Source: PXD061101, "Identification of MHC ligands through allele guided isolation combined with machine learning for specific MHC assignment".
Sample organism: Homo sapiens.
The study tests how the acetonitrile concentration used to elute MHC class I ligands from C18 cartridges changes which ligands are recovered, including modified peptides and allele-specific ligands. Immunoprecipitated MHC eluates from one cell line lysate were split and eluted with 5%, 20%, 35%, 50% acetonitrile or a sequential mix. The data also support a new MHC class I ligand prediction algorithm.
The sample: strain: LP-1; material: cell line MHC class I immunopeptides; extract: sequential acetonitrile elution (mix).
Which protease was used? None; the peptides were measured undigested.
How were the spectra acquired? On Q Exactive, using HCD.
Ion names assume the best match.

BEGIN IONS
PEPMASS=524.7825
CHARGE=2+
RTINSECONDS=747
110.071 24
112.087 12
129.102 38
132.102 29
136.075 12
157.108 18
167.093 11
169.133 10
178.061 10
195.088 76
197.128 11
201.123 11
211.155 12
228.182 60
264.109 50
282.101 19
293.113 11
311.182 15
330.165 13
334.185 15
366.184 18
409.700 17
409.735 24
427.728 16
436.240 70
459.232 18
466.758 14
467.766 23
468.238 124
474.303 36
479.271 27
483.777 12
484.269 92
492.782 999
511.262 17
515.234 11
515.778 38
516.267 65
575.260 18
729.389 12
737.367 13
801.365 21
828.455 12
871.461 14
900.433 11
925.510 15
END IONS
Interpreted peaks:
132.102,y_1 +L
474.303,y_4 +RSV
575.260,b_5
366.184,b_6++ +R
409.700,b_7++ +S
459.232,b_8++ +V
729.389,y_7-CH4SO
828.455,y_8-CH4SO
511.262,b_5-CH4SO
801.365,b_7-NH3
900.433,b_8-NH3
228.182,a_2
492.782,parent-CH4SO++
515.778,parent-H2O++
516.267,parent-NH3++
112.087,immonium R-NH3
Likeliest peptide: RVM[Oxidation]GDRSVL [near certain, 99%]
Modifications: oxidation on M3
Precursor mass error: +0.9 ppm
Intensity explained: 63%
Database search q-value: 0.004
Source protein: ER membrane protein complex subunit 1 (EMC1, Q8N766)
Residues: 724-732
Observed mass: 1047.550 Da